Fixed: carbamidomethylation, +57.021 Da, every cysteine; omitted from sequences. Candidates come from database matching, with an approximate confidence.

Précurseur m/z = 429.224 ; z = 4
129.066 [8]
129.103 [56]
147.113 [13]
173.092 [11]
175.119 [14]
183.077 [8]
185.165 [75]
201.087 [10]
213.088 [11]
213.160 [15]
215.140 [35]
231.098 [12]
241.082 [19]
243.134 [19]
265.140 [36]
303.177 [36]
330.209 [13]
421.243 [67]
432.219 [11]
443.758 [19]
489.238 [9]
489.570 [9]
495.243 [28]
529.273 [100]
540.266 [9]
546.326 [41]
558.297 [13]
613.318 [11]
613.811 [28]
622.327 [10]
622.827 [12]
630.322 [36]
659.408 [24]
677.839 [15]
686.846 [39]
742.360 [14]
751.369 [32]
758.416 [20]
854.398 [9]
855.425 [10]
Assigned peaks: 175.12 -> y1 +R, 303.18 -> y2 +Q, 432.22 -> y3 +E, 529.27 -> y4 +P, 265.14 -> y4 2+, 630.32 -> y5 +T, 758.42 -> y6 +K, 443.76 -> y7 2+ +K, 558.30 -> y9 2+ +ND, 622.33 -> y10 2+ +Q, 686.85 -> y11 2+ +E, 751.37 -> y12 2+ +E, 213.16 -> b2 +VL, 613.32 -> y10-H2O 2+, 613.81 -> y10-NH3 2+, 677.84 -> y11-H2O 2+, 742.36 -> y12-H2O 2+, 185.17 -> a2, 215.14 -> int LE-CO, 243.13 -> int LE, 622.83 -> y10 2+ iso1
Assignment: VLEEQNDKKTPEQR
Confidence: 99%
Mods: none | Molecular formula: C71H120N22O27 | Calculated mass: 1712.8693 Da | Explained intensity: 62% | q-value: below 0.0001 | Neutral mass: 1712.867 Da

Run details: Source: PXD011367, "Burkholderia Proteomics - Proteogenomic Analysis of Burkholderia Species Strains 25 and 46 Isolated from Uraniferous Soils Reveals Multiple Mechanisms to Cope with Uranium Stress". In terms of species, the sample is from Burkholderia sp. H5.7(2011). Cell pellets lysed in SDS buffer with freeze-thaw and bead beating; SDS-PAGE lanes cut into four sections, in-gel trypsin digestion; nanoLC C18 60 min gradient, Q Exactive HF data-dependent MS/MS; three technical replicates. Experimental condition: strain: SRS-46; genome: SAMN08567954; material: cells; treatment: untreated (no uranium); dose: 0 µM uranium; time: 1 day; medium: 4 M medium with 0.04% yeast extract. The enzyme used for digestion was trypsin.